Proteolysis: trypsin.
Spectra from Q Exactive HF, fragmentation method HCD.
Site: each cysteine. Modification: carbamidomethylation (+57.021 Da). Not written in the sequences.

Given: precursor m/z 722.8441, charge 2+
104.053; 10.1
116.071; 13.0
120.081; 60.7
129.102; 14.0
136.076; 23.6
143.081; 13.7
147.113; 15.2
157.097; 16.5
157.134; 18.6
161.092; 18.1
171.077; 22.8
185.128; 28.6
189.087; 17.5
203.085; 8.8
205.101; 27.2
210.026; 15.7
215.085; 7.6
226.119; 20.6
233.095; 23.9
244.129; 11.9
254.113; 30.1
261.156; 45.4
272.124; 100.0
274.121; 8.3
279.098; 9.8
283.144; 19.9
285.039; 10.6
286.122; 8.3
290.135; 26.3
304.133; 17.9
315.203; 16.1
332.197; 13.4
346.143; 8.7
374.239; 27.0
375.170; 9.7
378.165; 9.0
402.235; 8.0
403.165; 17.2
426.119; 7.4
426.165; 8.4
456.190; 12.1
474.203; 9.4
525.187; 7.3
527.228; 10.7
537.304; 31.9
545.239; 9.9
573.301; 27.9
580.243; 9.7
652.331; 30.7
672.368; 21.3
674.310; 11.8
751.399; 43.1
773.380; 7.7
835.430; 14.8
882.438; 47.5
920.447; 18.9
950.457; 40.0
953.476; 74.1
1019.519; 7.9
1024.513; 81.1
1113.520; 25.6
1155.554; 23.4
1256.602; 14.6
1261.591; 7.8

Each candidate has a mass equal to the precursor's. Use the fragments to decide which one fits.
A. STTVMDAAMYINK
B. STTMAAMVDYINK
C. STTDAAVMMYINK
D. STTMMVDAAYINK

B = STTMAAMVDYINK.

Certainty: almost certain, 99%
Explained peaks:
y1 147.113
y2 261.156
y3 374.239
y4 537.304
y5 652.331
y6 751.399
y7 882.438
y8 953.476
y9 1024.513
y10 1155.554
y11 1256.602
b2 189.087
b3 290.135
y1-H2O 129.102
y2-NH3 244.129
b2-H2O 171.077
b3-H2O 272.124
b4-H2O 403.165
b5-H2O 474.203
b6-H2O 545.239
a2 161.092
internal AA 143.081
internal MA 203.085
internal TM-CO 205.101
internal TM-H2O 215.085
internal TM 233.095
internal MAA 274.121
internal DY 279.098
internal TMA-H2O 286.122
internal TMA 304.133
internal MVD 346.143
internal TMAA 375.170
internal VDY 378.165
M immonium 104.053
Y immonium 136.076
Probably co-isolated: LAFYDYVGNSPAK [z=2] - b2 185.128, y3 315.203, b3 332.197, y4 402.235, y6 573.301, y7 672.368, y8 835.430, y9 950.457, y10 1113.520